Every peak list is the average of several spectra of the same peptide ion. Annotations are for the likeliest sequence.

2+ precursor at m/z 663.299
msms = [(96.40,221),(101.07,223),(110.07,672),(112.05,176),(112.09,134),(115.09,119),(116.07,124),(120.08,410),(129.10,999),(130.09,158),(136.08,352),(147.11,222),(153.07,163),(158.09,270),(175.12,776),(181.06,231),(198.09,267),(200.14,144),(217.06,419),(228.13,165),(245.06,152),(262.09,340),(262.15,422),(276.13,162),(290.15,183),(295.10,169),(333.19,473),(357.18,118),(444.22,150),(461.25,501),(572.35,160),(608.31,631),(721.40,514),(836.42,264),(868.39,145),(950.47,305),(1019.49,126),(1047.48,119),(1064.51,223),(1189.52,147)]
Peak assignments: 175.12 is y1, 262.15 is y2, 333.19 is y3, 461.25 is y4, 608.31 is y5, 721.40 is y6, 836.42 is y7, 950.47 is y8, 1064.51 is y9, 262.09 is b2, 158.09 is y1-NH3, 444.22 is y4-NH3, 1047.48 is y9-NH3, 198.09 is b2-CH4SO, 245.06 is b2-NH3, 276.13 is internal FQ, 101.07 is imm(Q), 112.09 is imm(R-NH3), 120.08 is imm(F)
Assignment: M[+15.9949]NNNDLFQASR
Estimated probability: 0.99
PTMs: oxidation on M1; Molecular formula: C53H84N18O20S; Backbone bonds with an ion: 9 of 10; Residues the ladder does not order: M1-N2

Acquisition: The sample was prepared from Escherichia coli. Fragmentation mode: HCD.